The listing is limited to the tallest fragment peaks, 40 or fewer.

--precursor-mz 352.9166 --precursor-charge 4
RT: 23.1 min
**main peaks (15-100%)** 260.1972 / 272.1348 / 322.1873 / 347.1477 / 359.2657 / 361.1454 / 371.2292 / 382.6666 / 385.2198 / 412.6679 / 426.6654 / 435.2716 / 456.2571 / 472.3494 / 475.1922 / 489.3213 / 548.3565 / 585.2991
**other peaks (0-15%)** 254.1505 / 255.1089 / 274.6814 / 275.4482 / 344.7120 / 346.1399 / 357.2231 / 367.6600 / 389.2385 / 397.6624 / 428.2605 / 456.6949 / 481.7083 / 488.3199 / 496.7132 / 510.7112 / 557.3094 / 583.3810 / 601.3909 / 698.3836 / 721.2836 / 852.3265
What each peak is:
ion	m/z
y(2) +LK	260.1972
y(3) +E	389.2385
y(8)++	456.6949
b(7)	721.2836
b(8) +M	852.3265
y(3)-H2O	371.2292
Peptide: SPQLAGEMPAELK with a calcium ion in place of two protons (+37.947 Da) (unlocalised)
Est. probability: 40%
Observed mass: 1407.637 Da

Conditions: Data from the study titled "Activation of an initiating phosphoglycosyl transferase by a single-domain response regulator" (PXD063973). Organism: Myxococcus xanthus DK 1622. Recorded for this sample: strain: DK1622 background; material: cells. Cleaved with trypsin. Setup: Orbitrap Exploris 480, HCD.